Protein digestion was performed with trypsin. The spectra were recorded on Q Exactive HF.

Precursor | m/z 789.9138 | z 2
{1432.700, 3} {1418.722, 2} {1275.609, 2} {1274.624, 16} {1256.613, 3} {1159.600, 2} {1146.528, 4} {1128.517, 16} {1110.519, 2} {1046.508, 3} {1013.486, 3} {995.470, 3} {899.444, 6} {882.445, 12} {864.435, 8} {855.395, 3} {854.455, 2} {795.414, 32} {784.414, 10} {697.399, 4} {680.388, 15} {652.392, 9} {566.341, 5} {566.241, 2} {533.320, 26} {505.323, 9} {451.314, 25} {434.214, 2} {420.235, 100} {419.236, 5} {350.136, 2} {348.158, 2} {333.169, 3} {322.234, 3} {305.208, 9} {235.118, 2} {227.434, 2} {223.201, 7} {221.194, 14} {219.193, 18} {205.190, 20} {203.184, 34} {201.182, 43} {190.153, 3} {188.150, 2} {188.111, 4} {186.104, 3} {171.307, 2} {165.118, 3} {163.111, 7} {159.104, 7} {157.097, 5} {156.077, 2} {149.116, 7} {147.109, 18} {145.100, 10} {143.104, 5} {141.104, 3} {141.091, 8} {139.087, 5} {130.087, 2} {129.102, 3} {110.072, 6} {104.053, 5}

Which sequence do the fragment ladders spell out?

Neutral mass 1577.813 Da (precursor m/z 789.9138, 2+).

Here is the y series, read from the C-terminus and starting from water plus a proton (19.018):
y1 451.314: +432.296 = K(+304.21)
y2 566.341: +115.027 = D
y4 784.414: +218.073 = a mass that would fit A + M(+15.99), or M + S
y5 899.444: +115.030 = D
y6 1046.508: +147.064 = F
y7 1159.600: +113.092 = L/I
Gap between the last y ion and the whole peptide (MH+): 419.22 = D with the terminal +304.21

With a proton (1.007) as the starting point, the b ladder from the N-terminus reads:
b1 420.235: +419.228 = D with the terminal +304.21
b2 533.320: +113.085 = L/I
b3 680.388: +147.068 = F
b4 795.414: +115.026 = D
b5 882.445: +87.031 = S
b6 1013.486: +131.041 = M
b7 1128.517: +115.031 = D
Mass difference, last b ion to MH+ minus H2O: 432.29 = K(+304.21)

The matching sequence is (itraq8)-DLFDSMDK(itraq8), which has a calculated mass of 1577.822 Da. The ladders do not distinguish L from I.

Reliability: confident
Peaks accounted for:
- 104.053: Imm-M
- 420.235: b1
- 451.314: y1
- 505.323: a2
- 533.320: b2
- 566.341: y2
- 652.392: a3
- 680.388: b3
- 784.414: y4
- 795.414: b4
- 854.455: a5
- 864.435: b5-H2O
- 882.445: b5
- 899.444: y5
- 995.470: b6-H2O
- 1013.486: b6
- 1046.508: y6
- 1128.517: b7
- 1159.600: y7